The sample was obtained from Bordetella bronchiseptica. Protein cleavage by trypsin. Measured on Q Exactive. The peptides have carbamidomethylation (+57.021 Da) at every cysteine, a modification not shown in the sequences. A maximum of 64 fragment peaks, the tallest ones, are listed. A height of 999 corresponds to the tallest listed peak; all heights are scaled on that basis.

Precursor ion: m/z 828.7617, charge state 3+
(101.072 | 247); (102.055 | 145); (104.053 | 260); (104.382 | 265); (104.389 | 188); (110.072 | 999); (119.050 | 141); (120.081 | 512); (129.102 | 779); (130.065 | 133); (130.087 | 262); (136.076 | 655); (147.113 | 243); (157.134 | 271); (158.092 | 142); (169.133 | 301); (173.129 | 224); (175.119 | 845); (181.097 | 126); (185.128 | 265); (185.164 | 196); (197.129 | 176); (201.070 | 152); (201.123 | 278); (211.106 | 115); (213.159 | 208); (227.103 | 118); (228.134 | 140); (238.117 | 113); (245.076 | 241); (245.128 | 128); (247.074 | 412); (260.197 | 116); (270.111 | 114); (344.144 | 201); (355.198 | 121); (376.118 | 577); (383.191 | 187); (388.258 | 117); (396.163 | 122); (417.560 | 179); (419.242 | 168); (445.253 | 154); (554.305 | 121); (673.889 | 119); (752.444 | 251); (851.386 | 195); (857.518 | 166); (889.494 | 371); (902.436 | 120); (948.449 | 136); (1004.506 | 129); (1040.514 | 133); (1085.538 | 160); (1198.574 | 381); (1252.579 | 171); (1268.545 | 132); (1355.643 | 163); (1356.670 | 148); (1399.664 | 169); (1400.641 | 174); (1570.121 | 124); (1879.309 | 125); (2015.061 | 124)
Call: RQGPILSHPVFSSVQSETDMLR [probable, 90%]
Modified residues: none; Monoisotopic mass: 2483.2591 Da; Mass error: +1.7 ppm; Explained intensity: 31%; From protein: Glycine dehydrogenase (decarboxylating) (gcvP, Q7WP29); Protein positions: 462-483; Organism: Bordetella bronchiseptica; Neutral mass: 2483.263 Da; Residues whose order the peaks leave open: R1-S7, P9-V10, S12-Q15, S16-D19, M20-L21
Annotation:
101.07 imm Q
102.06 imm E
104.05 imm M
110.07 imm H
120.08 imm F
158.09 y1-NH3
175.12 y1
419.24 y3
445.25 b8++
752.44 b7
851.39 y7
889.49 b8
1252.58 y11
1399.66 y12